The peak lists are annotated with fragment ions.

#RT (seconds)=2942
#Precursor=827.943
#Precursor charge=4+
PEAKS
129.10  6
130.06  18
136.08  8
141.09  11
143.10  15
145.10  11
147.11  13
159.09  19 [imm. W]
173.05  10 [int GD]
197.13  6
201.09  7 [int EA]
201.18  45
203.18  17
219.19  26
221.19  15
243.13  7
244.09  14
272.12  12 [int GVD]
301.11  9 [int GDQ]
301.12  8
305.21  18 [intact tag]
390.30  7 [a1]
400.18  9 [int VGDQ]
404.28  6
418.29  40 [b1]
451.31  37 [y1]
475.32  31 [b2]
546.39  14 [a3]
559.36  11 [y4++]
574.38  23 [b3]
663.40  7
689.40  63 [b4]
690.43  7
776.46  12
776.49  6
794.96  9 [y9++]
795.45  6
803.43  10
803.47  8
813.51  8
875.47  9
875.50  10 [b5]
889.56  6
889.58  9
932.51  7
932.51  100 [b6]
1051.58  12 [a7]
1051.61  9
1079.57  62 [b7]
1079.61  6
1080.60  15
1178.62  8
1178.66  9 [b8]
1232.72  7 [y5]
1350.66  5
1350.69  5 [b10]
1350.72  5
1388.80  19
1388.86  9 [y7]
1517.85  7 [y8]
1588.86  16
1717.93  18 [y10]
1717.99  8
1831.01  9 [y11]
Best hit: [+304.2054]-LGVDWGFVGDQLEAEGVDSFK[+304.2054]K[+304.2054] [almost certain, 99%]
Modifications: an iTRAQ 8-plex tag on the N-terminus, an iTRAQ 8-plex tag on K21 and an iTRAQ 8-plex tag on K22
Molecular formula: C130[13C]21H234N35[15N]3O44
Theoretical neutral mass: 3307.7857 Da
Bond coverage: 17 of 21
Protein: Uncharacterized protein (Ahy_A04g017076, A0A445D9V9)
Location: 395-416
Protein's organism: Arachis hypogaea
Precursor neutral mass: 3307.743 Da
Stretches of unproven order: G9-D10, G16-V17, S19-K21

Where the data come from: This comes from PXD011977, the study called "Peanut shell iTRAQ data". The sample was obtained from Arachis hypogaea. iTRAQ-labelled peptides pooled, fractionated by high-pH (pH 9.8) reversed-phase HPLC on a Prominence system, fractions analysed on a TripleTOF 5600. Experimental condition: run type: fraction series; material: shell; extract: high-pH reversed-phase peptide fraction; itraq channels: mixed treatment conditions. Cleaved with trypsin. Spectrometer: TripleTOF 5600.